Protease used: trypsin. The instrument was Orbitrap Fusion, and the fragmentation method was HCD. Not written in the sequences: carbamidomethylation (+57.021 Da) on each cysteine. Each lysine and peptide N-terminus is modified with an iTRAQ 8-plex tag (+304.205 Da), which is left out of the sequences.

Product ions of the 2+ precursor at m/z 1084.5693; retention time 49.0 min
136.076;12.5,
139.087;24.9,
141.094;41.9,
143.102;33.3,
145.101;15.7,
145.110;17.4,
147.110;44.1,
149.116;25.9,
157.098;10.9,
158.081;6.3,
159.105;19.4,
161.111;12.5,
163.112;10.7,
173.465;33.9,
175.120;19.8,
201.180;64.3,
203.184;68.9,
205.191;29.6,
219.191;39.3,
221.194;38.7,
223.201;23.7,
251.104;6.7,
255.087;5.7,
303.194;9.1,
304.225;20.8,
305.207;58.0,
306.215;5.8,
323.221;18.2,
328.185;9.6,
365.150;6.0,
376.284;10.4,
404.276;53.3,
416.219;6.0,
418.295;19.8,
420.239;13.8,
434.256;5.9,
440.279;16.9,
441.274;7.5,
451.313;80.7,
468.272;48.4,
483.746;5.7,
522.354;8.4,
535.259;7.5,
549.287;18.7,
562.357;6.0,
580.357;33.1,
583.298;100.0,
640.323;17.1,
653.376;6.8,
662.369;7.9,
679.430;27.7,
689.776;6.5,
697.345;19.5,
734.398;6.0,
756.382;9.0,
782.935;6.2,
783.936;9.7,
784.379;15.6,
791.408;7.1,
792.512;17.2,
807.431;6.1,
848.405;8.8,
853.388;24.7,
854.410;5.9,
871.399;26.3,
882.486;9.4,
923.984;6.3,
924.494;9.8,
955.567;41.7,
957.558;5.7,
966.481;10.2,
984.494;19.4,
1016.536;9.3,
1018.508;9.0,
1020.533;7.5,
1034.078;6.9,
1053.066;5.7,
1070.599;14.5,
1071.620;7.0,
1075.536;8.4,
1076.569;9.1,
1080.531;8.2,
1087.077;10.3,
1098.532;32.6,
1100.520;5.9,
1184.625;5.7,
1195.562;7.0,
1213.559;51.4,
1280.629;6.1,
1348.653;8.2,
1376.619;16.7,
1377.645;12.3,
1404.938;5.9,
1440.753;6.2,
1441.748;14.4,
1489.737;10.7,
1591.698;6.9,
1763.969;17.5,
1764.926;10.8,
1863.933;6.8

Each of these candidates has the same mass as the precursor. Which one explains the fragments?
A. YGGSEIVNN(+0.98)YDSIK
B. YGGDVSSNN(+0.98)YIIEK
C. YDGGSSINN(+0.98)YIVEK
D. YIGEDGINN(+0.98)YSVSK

Choose C, YDGGSSINN(+0.98)YIVEK. How many b and y ions match? 2 for A, 4 for B, 18 for C and 2 for D.

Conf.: 99%
Interpreted peaks:
| m/z | ion |
|---|---|
| 136.076 | immonium Y |
| 440.279 | a1 |
| 451.313 | y1 |
| 468.272 | b1 |
| 562.357 | y2-H2O |
| 580.357 | y2 |
| 583.298 | b2 |
| 640.323 | b3 |
| 679.430 | y3 |
| 697.345 | b4 |
| 756.382 | a5 |
| 784.379 | b5 |
| 792.512 | y4 |
| 853.388 | b6-H2O |
| 871.399 | b6 |
| 955.567 | y5 |
| 966.481 | b7-H2O |
| 984.494 | b7 |
| 1070.599 | y6 |
| 1080.531 | b8-H2O |
| 1098.532 | b8 |
| 1184.625 | y7 |
| 1195.562 | b9-H2O |
| 1213.559 | b9 |
| 1376.619 | b10 |
| 1489.737 | b11 |